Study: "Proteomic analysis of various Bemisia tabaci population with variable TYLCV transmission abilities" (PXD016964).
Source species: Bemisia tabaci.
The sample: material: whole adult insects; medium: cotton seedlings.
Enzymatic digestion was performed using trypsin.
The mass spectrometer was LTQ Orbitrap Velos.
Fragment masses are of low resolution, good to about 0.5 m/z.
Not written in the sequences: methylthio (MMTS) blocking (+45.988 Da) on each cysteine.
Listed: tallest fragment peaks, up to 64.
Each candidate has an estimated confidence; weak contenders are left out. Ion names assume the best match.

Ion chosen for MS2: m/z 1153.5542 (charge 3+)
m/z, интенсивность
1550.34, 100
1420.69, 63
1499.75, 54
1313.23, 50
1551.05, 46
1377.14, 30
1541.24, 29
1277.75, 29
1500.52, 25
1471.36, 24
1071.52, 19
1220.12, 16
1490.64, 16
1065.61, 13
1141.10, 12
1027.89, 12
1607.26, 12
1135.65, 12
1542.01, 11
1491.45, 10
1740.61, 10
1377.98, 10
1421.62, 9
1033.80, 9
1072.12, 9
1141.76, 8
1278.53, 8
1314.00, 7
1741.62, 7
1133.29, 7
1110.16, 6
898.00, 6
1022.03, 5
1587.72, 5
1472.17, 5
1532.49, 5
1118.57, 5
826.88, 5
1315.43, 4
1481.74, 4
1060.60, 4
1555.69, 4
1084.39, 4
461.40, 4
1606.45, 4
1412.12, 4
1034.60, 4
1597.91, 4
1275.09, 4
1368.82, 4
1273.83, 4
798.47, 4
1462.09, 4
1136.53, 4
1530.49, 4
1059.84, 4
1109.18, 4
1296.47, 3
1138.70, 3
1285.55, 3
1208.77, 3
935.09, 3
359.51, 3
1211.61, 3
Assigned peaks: nothing assigned
Top candidate: not identified